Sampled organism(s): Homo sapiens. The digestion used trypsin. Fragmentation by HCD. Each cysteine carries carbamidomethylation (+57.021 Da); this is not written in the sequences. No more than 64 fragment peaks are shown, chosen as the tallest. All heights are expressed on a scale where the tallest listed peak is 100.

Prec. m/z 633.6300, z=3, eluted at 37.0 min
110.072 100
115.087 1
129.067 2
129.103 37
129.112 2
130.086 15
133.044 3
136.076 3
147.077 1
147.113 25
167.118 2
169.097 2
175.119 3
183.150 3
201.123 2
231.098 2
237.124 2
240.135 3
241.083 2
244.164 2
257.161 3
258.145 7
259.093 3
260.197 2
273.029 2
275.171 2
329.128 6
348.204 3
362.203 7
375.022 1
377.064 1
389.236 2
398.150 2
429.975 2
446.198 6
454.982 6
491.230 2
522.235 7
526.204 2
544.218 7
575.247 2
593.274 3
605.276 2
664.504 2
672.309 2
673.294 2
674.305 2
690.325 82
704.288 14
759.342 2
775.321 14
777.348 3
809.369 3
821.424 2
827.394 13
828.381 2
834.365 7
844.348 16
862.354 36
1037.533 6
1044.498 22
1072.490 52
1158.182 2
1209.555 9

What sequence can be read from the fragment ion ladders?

The precursor's neutral mass is 1897.868 Da, given m/z 633.6300 and charge 3+.

Reading from the C-terminal end, the y series starts at water plus a proton (19.018):
y1 147.113: +128.095 = K
y2 275.171: +128.058 = Q
y3 362.203: +87.032 = S
y4 522.235: +160.032 = C(+57.02)
y5 593.274: +71.039 = A
y6 690.325: +97.051 = P
y7 827.394: +137.069 = H
y9 1037.533: +210.139 = a gap (could be L/I + P, in either order)
Step from the last y ion to MH+: 861.34 = residues not identified by this step

The b series is read from the N-terminus and starts from a proton (1.007):
b? 446.198: +445.191 = residues not identified by this step
b? 575.247: +129.049 = E
b? 704.288: +129.041 = E
b? 775.321: +71.033 = A
b? 862.354: +87.033 = S
b? 1072.490: +210.136 = a gap (could be L/I + P, in either order)
b? 1209.555: +137.065 = H

What the steps support is <445.191>EEAS<210.136>HPACSQK; they leave the rest open.

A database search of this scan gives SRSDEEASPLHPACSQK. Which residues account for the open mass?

SRSD weighs 445.192, for the gap of 445.191.
PL weighs 210.137, for the gap of 210.136.
Its calculated mass is 1897.859 Da, and the precursor gives 1897.868.

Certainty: 0.99
Annotation:
147.113 y1
275.171 y2
362.203 y3
522.235 y4
593.274 y5
690.325 y6
827.394 y7
1037.533 y9
828.381 y15^2
446.198 b4
575.247 b5
704.288 b6
775.321 b7
862.354 b8
1072.490 b10
1209.555 b11
605.276 b11^2
129.103 y1-H2O
130.086 y1-NH3
257.161 y2-H2O
258.145 y2-NH3
672.309 y6-H2O
673.294 y6-NH3
809.369 y7-H2O
844.348 b8-H2O
834.365 a8
1044.498 a10
169.097 int. PA
231.098 int. EE-CO
241.083 int. EE-H2O
259.093 int. EE
329.128 int. PAC
348.204 int. PLH
544.218 int. PACSQ
110.072 immonium H
133.044 immonium C(cam)